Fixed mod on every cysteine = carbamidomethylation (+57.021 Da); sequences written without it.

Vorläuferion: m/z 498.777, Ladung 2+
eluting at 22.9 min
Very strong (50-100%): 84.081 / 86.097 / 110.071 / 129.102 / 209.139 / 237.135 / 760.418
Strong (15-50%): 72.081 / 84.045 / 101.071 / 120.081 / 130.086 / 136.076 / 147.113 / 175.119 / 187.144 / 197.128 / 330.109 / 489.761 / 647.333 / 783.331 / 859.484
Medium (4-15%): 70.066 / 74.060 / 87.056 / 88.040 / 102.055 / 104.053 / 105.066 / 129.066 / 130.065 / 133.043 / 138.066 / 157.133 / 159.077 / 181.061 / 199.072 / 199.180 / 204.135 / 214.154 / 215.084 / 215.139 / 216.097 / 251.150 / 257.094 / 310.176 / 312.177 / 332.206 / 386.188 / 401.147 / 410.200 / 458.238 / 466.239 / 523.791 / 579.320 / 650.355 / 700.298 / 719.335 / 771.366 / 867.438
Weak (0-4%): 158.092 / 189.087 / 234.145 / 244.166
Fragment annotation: y1+ +R 175.12 | y5+ 647.33 | y6+ +I 760.42 | y7+ +V 859.48 | b2+ +HV 237.14 | y1-NH3+ 158.09 | b3-H2O+ 332.21 | a2+ 209.14 | imm. V 72.08 | imm. T 74.06 | imm. E-H2O 84.05 | imm. L/I 86.10 | imm. E 102.06 | imm. H 110.07
Candidate sequences:
* HVITEIER (high, 95%)
Calculated mass: 995.5400 Da | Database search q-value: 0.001 | Source protein: Galactokinase (100120082, A0A7M7G1E9) | Neutral mass: 995.539 Da

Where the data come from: Biological source: Nasonia vitripennis. Proteolytic enzyme: trypsin. Source instrument: Q Exactive HF.